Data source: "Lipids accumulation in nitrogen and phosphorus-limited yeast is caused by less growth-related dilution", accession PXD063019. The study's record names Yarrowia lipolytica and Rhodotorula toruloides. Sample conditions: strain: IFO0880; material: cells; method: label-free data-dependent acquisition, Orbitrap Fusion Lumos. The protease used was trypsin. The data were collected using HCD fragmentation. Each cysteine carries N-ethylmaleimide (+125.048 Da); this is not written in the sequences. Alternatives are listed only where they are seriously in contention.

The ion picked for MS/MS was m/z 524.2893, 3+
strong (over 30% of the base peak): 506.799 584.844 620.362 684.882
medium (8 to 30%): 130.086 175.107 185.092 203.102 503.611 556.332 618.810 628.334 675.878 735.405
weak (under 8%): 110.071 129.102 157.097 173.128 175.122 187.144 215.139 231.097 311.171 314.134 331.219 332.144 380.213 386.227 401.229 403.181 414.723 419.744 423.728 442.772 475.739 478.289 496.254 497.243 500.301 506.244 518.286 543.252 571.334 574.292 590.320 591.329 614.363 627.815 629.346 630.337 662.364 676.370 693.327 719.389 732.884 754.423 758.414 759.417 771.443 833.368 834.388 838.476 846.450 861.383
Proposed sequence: TTEAGVGAIPITERR
Est. probability: 99%
Not ruled out: none
Formula: C66H115N21O23 | Theoretical neutral mass: 1569.8475 Da | Bonds covered: 10 of 14 | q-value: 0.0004 | Stretches of unproven order: P10-E13
Matched peaks:
y13^2+	684.882
y12^2+	620.362
y11^2+	584.844
y9^2+	506.799
b2	203.102
a2	175.107
y13-H2O^2+	675.878
b2-H2O	185.092
y10^2+	556.332
y14^2+	735.405
b3-H2O	314.134
internal GV	157.097
internal IT-CO	187.144
y6^2+	386.227
prec-H2O^3+	518.286
y6	771.443
y2	331.219
internal TE	231.097
y6-NH3	754.423
b3	332.144
b4	403.181
internal IT	215.139
internal GV-CO	129.102
y8^2+	478.289
y13-NH3^2+	676.370
y7^2+	442.772